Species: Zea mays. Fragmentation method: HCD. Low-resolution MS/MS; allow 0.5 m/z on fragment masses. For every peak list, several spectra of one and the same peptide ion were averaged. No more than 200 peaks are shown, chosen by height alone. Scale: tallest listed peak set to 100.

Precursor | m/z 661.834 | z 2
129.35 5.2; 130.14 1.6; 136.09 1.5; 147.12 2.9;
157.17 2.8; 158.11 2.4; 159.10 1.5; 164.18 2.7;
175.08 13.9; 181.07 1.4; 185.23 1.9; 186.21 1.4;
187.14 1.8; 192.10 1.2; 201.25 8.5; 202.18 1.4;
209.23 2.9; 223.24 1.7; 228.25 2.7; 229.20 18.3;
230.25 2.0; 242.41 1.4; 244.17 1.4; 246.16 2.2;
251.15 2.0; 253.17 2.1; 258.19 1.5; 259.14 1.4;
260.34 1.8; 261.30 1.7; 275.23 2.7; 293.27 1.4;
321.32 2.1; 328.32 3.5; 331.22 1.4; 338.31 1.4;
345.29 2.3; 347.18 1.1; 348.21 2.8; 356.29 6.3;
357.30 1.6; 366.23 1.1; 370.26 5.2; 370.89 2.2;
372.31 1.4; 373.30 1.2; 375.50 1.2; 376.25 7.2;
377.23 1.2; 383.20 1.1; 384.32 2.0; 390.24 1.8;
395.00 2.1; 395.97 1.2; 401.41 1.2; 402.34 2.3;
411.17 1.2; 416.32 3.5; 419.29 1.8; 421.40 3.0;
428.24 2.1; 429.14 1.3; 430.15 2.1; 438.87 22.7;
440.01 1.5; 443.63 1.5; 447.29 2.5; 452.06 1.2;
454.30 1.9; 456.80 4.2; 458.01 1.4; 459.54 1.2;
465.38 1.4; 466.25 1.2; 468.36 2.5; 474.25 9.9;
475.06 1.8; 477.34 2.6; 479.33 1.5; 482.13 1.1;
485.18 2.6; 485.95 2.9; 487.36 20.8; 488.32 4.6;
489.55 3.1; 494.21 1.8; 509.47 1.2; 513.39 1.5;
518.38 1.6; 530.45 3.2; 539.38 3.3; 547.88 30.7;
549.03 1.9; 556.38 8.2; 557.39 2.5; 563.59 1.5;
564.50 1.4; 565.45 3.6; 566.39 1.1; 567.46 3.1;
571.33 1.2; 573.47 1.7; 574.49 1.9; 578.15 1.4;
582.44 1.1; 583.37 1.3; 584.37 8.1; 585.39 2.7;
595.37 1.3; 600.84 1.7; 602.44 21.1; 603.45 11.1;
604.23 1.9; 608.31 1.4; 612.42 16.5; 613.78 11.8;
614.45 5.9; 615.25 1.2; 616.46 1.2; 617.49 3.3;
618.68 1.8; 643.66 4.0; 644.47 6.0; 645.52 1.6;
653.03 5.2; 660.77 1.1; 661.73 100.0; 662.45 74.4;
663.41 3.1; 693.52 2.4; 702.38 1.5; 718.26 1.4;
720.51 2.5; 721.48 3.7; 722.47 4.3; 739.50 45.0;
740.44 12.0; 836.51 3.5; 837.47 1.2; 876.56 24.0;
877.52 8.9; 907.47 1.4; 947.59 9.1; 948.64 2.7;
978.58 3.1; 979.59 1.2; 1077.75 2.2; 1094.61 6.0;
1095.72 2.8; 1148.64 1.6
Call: VEFAHHDAAVAR
ID confidence: 99%
Mods: none | Formula: C58H87N19O17 | Cleavages seen: 11 of 11 | Order not shown by the fragments: none
Ions assigned: y1 at 175.08 | y2 at 246.16 | y3 at 345.29 | y4 at 416.32 | y5 at 487.36 | y6 at 602.44 | y7 at 739.50 | y7++ at 370.26 | y8 at 876.56 | y8++ at 438.87 | y9 at 947.59 | y9++ at 474.25 | y10 at 1094.61 | y10++ at 547.88 | y11++ at 612.42 | b2 at 229.20 | b3 at 376.25 | b4 at 447.29 | b5 at 584.37 | b7 at 836.51 | b8 at 907.47 | b9 at 978.58 | b11 at 1148.64 | y1-H2O at 157.17 | y2-H2O at 228.25 | y3-NH3 at 328.32 | y7-NH3 at 722.47 | a2 at 201.25 | a4 at 419.29 | a5 at 556.38 | precursor-H2O++ at 653.03 | b3 13C at 377.23 | y5 13C at 488.32 | y6 13C at 603.45 | y7 13C at 740.44 | b7 13C at 837.47 | y8 13C at 877.52 | y9 13C at 948.64 | b9 13C at 979.59 | y10 13C at 1095.72